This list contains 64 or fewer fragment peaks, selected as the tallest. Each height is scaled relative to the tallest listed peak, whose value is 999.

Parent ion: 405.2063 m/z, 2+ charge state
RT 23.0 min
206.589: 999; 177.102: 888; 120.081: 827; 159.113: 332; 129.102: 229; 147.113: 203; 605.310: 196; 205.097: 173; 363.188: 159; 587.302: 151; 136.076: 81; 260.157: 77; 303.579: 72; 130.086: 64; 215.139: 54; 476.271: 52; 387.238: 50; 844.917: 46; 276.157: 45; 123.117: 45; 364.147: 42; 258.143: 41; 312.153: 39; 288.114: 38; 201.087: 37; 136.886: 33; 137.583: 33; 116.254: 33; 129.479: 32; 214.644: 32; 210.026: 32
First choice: GFEISEK
Estimated confidence: 0.80
Lower-ranked matches: GFELSEK (confidence 0.20)
Neutral mass: 808.398 Da
Ions assigned (top candidate):
F immonium 120.081
y1-H2O+ 129.102
y1-NH3+ 130.086
y1+ 147.113
a2+ 177.102
b2+ 205.097
y2-H2O+ 258.143
y2+ 276.157
y3+ 363.188
y4+ 476.271
y5-H2O+ 587.302
y5+ 605.310

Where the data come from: Source species: Pyrococcus furiosus. Protease: trypsin. The mass spectrometer was Q Exactive HF.